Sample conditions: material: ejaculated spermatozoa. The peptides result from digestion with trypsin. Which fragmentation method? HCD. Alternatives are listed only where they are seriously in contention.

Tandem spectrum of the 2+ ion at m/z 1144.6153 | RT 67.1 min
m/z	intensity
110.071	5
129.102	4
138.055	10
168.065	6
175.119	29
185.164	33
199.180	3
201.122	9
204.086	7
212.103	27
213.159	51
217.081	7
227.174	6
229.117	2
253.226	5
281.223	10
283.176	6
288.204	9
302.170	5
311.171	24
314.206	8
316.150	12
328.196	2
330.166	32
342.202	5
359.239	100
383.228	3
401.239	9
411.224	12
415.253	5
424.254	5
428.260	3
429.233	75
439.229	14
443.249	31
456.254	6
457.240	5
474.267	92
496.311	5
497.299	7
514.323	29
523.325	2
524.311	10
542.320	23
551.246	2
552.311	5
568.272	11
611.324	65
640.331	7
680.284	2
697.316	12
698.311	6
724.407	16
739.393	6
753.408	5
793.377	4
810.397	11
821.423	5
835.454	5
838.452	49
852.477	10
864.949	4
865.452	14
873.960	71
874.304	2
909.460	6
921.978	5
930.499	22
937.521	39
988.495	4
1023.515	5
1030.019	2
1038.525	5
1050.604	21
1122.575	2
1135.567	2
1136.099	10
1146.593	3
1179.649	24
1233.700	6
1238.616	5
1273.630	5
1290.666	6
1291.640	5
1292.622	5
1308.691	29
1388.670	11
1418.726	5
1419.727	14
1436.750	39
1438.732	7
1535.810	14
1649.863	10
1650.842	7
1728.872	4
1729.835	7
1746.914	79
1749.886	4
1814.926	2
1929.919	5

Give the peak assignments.
* 110.071 = H immonium
* 175.119 = y1+
* 185.164 = a2+
* 201.122 = internal VT
* 212.103 = internal PN
* 213.159 = b2+
* 217.081 = internal TD
* 229.117 = internal DL
* 288.204 = y2+
* 311.171 = internal PNV
* 314.206 = b3+
* 316.150 = internal VTD
* 330.166 = internal TDL
* 342.202 = internal EIV
* 359.239 = y3+
* 401.239 = a4+
* 411.224 = b4-H2O+
* 424.254 = internal LPNV
* 429.233 = b4+
* 439.229 = internal PNVQ
* 456.254 = y4-H2O+
* 457.240 = y4-NH3+
* 474.267 = y4+
* 514.323 = a5+
* 524.311 = b5-H2O+
* 542.320 = b5+
* 568.272 = internal PNVQE
* 611.324 = y5+
* 697.316 = internal PNVQEE
* 724.407 = y6+
* 753.408 = b7+
* 821.423 = y7-NH3+
* 835.454 = b8-NH3+
* 838.452 = y7+
* 852.477 = b8+
* 864.949 = y15-H2O++
* 865.452 = y15-NH3++
* 873.960 = y15++
* 921.978 = y16-NH3++
* 930.499 = y16++
* 937.521 = y8+
* 1030.019 = y18-NH3++
* 1038.525 = y18++
* 1050.604 = y9+
* 1136.099 = precursor-NH3++
* 1179.649 = y10+
* 1238.616 = b11+
* 1290.666 = y11-H2O+
* 1308.691 = y11+
* 1418.726 = y12-H2O+
* 1419.727 = y12-NH3+
* 1436.750 = y12+
* 1535.810 = y13+
* 1649.863 = y14+
* 1746.914 = y15+

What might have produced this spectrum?
LVTDLPNVQEEIVNIHN(deam)ALR
ID confidence: firm, 99%
Other possibilities: none in contention

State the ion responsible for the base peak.
At m/z 359.239: y3+, corresponding to the last 3 residues (ALR), charge 1+.